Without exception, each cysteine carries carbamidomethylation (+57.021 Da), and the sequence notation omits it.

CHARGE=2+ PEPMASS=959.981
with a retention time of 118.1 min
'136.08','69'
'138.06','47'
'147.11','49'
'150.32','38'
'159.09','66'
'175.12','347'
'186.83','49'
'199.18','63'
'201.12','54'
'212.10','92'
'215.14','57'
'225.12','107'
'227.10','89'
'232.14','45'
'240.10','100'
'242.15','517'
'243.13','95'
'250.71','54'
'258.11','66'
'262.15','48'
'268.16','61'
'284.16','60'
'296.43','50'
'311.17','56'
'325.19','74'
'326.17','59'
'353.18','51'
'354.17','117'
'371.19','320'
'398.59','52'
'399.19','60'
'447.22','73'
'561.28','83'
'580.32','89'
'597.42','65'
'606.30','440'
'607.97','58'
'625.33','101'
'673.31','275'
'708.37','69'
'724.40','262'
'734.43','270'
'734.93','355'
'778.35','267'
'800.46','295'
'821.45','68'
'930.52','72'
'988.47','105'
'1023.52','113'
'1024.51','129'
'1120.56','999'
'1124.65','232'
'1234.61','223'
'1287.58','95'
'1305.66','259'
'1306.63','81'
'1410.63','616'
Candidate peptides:
1. LQELEANPPSDVYLSSR picked at isotope +1, 0.90
Mods: none
Elemental formula: C83H132N22O30
Share of listed intensity explained: 45%
Bonds covered: 10 of 16
Protein match: Lysine-specific histone demethylase 1A (KDM1A, O60341)
Identified fragments: immonium Y at 136.08; y1 at 175.12; int LS at 201.12; int NP at 212.10; int EL-CO at 215.14; b2-NH3 at 225.12; b2 at 242.15; int EL at 243.13; y2 at 262.15; b3-H2O at 353.18; b3-NH3 at 354.17; b3 at 371.19; int PSDV at 399.19; y5 at 625.33; y6 at 724.40; y9 at 1023.52; y10 at 1120.56; y11 at 1234.61; y12 at 1305.66

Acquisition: Biological source: Homo sapiens. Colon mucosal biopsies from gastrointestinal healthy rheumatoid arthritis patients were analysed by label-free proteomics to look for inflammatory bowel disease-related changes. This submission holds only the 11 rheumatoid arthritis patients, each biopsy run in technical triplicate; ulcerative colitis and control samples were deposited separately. Experimental condition: material: colon mucosa biopsy; clinical group: rheumatoid arthritis, gastrointestinal healthy; method: label-free LC-MS/MS, Q Exactive Plus, positive DDA. enzyme=trypsin. The fragmentation method was HCD.